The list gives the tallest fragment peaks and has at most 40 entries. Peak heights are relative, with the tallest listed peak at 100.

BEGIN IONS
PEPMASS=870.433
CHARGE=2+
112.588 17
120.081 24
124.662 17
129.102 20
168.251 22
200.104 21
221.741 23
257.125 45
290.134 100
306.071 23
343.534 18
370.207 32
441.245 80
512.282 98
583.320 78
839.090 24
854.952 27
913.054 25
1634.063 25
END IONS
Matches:
1) (+43.01)-AAALAAAVAQDPAASGAPSS, probability 0.40
Precursor neutral mass: 1738.851 Da
Peaks accounted for: 200.104: internal AQ, 257.125: b3, 290.134: y3, 370.207: b4, 441.245: b5, 512.282: b6, 583.320: b7

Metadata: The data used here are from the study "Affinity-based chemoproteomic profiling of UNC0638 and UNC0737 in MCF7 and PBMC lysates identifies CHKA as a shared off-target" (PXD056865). Sample origin: Homo sapiens. Experimental condition: strain: MCF7; material: whole cell lysate; extract: affinity pull-down on immobilised UNC0965 (biotinylated UNC0638). Enzyme: trypsin. Instrument: Q Exactive. Where isotope peaks gave a fragment's charge, it was converted to its singly charged m/z.